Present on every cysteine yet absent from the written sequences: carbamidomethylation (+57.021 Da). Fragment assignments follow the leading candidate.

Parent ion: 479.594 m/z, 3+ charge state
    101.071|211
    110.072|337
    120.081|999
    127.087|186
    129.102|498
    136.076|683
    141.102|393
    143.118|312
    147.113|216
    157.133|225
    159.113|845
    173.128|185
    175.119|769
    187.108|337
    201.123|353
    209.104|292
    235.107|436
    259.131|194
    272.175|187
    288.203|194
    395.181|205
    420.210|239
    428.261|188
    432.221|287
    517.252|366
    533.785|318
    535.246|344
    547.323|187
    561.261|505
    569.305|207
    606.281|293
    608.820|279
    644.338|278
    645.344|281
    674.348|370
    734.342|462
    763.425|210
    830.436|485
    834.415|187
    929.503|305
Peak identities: 175.119: y1, 432.221: y3, 561.261: y4, 674.348: y5, 830.436: y7, 929.503: y8, 533.785: y9 2+, 569.305: y10 2+, 763.425: b7, 272.175: a2, 395.181: internal-WAH, 101.071: Q immonium, 110.072: H immonium
ID: LWAHVGVLEQER
Posterior probability: 0.99
Calculated mass: 1435.7572 Da
Backbone bonds with an ion: 8 of 11
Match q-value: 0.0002
Measured neutral mass: 1435.760 Da

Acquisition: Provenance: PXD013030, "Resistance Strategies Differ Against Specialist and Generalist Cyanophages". The sample: organism: Synechococcus; treatment: uninfected. Enzymatic digestion was performed using trypsin. Mass spectrometer: Q Exactive. Fragmentation method: HCD.